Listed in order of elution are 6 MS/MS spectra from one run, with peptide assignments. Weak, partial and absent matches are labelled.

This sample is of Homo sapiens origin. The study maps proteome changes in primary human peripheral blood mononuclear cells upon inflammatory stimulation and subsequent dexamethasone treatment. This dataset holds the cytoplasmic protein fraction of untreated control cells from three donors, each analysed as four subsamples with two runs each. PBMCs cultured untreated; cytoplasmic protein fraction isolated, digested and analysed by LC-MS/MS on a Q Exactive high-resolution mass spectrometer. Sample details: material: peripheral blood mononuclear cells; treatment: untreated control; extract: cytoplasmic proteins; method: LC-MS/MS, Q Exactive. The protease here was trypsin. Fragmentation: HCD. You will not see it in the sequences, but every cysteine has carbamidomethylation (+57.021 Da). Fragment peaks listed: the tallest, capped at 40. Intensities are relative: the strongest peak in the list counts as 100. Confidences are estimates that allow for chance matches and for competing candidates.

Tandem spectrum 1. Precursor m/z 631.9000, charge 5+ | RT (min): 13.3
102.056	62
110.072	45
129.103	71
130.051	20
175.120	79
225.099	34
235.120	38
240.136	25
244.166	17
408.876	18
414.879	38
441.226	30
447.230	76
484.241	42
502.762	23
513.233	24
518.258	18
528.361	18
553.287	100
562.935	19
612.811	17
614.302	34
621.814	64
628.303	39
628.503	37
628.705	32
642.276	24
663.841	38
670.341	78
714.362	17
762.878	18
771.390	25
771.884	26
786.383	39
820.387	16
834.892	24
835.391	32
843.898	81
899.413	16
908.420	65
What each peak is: y1 +R = 175.120, y4 +EVD = 518.258, y8^2 = 502.762, y9^2 +T = 553.287, y10^2 +H = 621.814, y10^3 = 414.879, y11^2 +P = 670.341, y11^3 = 447.230, b13^2 = 786.383, b14^2 +D = 843.898, b14^3 = 562.935, b15^2 +E = 908.420, y10-H2O^2 = 612.811, b14-H2O^2 = 834.892, b14-NH3^2 = 835.391, b15-H2O^2 = 899.413, a1 = 102.056, precursor-NH3^5 = 628.303, int(PH) = 235.120, immonium H = 110.072, precursor-NH3^5 13C = 628.503, precursor-NH3^5 13C2 = 628.705
Candidates:
* ENEGRRPFKIDNDDEPHTSKRDEVDR selected as M+1 (prob. 0.75)
* EN(+0.98)EGRRPFKIDNDDEPHTSKRDEVDR (prob. 0.05)
* ENEGRRPFKIDN(+0.98)DDEPHTSKRDEVDR (prob. 0.05)
From protein: Inositol hexakisphosphate and diphosphoinositol-pentakisphosphate kinase 2 (PPIP5K2, O43314); Taxon: Homo sapiens

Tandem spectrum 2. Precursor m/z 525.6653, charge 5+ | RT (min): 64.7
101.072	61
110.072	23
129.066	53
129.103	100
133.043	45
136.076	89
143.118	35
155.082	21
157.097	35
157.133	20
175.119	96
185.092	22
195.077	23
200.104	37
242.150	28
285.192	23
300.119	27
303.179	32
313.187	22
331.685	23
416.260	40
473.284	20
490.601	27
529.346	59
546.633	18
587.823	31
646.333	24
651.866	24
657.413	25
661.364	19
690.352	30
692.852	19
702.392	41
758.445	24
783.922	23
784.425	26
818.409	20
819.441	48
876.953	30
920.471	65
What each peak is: y1 +R = 175.119, y9^2 = 587.823, y10^2 +K = 651.866, y11^2 +T = 702.392, y12^2 +Y = 783.922, y13^2 +A = 819.441, y13^3 = 546.633, y14^2 +D = 876.953, y15^2 +S = 920.471, y16^3 +P = 646.333, b2 +AG = 129.066, b3 +A = 200.104, b4 +L = 313.187, a2 = 101.072, a4 = 285.192, int(SP-CO) = 157.097, int(SP) = 185.092, int(LQ) = 242.150, int(PSD) = 300.119, immonium C(cam) = 133.043, immonium Y = 136.076, y12^2 13C = 784.425
Candidates:
* AGALQCSPSDAYTKKELIECARR (prob. 0.99)
PTMs: only the fixed ones; Mass error: +2.1 ppm; From protein: Talin-1 (TLN1, Q9Y490); Taxon: Homo sapiens

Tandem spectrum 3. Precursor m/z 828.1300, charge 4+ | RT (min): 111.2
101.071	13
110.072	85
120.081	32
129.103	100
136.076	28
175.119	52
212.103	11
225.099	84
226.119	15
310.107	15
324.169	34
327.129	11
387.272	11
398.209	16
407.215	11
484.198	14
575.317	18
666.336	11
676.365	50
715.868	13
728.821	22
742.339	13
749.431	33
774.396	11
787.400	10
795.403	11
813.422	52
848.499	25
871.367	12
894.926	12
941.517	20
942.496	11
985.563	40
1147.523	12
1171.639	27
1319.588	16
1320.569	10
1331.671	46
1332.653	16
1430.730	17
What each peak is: y1 +R = 175.119, y5 = 575.317, y6 +T = 676.365, y7 +H = 813.422, y7^2 = 407.215, y8 +K = 941.517, y15^2 = 894.926, b2 +NP = 212.103, b3 +D = 327.129, y7-H2O = 795.403, y7-H2O^2 = 398.209, b3-NH3 = 310.107, immonium H = 110.072, immonium F = 120.081
Candidates:
* NPDKN(+0.98)CFNCEKLENNFDDIKHTTLGER (prob. 0.30)
* NPDKNCFNCEKLENNFDDIKHTTLGER selected as M+1 (prob. 0.25)
* NPDKNCFN(+0.98)CEKLENNFDDIKHTTLGER (prob. 0.25)

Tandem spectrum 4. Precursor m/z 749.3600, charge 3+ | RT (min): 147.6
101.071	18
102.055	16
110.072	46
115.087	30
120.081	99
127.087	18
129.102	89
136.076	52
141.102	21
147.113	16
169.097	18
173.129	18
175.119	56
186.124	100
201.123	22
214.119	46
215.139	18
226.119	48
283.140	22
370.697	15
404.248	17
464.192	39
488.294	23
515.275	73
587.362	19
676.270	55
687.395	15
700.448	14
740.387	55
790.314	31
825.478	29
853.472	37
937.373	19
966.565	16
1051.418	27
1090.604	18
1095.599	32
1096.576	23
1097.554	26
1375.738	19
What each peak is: y1 +R = 175.119, y3 +CE = 464.192, y5 +PD = 676.270, y6 +N = 790.314, y8 +NF = 1051.418, b4 = 515.275, b6 +PQ = 740.387, b6^2 = 370.697, b7 +I = 853.472, b9 +LE = 1095.599, b2-NH3^2 = 120.081, a7 = 825.478, int(VN-CO) = 186.124, int(VN) = 214.119, int(QP) = 226.119, immonium Q = 101.071, immonium E = 102.055
Candidates:
* RVMQPQILEVNFNPDCER selected as M+1 (prob. 0.55)
* RVMQPQILEVN(+0.98)FNPDCER (prob. 0.35)
From protein: Tubulin--tyrosine ligase-like protein 12 (TTLL12, Q14166); Taxon: Homo sapiens

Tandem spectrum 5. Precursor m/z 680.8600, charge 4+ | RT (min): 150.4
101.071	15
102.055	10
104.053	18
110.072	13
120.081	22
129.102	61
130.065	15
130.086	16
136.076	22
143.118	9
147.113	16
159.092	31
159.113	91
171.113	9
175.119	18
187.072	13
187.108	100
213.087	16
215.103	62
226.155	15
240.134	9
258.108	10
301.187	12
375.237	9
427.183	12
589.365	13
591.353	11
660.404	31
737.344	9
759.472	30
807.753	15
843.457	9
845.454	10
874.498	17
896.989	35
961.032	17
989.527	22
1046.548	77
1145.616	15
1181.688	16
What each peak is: y1 +K = 147.113, y16^2 = 896.989, y17^2 +K = 961.032, y22^3 = 807.753, y23^3 +L = 845.454, b2 +SV = 187.108, y1-H2O = 129.102, y1-NH3 = 130.086, y3-H2O = 301.187, a2 = 159.113, int(GEA) = 258.108, immonium Q = 101.071, immonium E = 102.055, immonium F = 120.081
Candidates:
* SVLGEADQKGSLVAPDRLRFDFTAK (prob. 0.60)

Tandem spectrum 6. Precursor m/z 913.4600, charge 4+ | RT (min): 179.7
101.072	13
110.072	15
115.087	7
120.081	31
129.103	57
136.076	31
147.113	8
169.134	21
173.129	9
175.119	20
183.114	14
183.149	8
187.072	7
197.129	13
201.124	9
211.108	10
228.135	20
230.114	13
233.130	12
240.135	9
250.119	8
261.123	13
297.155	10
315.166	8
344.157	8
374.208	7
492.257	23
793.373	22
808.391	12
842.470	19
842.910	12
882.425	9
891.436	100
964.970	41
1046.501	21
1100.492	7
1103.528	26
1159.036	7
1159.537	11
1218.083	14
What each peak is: y1 +R = 175.119, y4 +PGY = 492.257, y6 +CR = 808.391, y8 +YE = 1100.492, y13^2 = 793.373, y14^2 +V = 842.910, y15^2 +P = 891.436, y16^2 +F = 964.970, y17^2 +Y = 1046.501, y18^2 +N = 1103.528, y20^2 +TQ = 1218.083, b2 +LN = 228.135, b3 +S = 315.166, b8 = 842.470, y15-H2O^2 = 882.425, y19-NH3^2 = 1159.036, b2-NH3 = 211.108, b3-H2O = 297.155, int(PV-CO) = 169.134, int(SL-CO) = 173.129, int(SL-H2O) = 183.114, int(PV) = 197.129, int(SL) = 201.124, int(TQ) = 230.114, int(PY-CO) = 233.130, int(PY) = 261.123, int(TQN) = 344.157, int(PYI) = 374.208, immonium Q = 101.072, immonium F = 120.081, immonium Y = 136.076, y19-NH3^2 13C = 1159.537
Candidates:
* LNSASLKQPYITQNYFPVGTVVEYECRPGYR selected as M+1 (prob. 0.90)
PTMs: only the fixed ones; From protein: Complement decay-accelerating factor (CD55, P08174); Taxon: Homo sapiens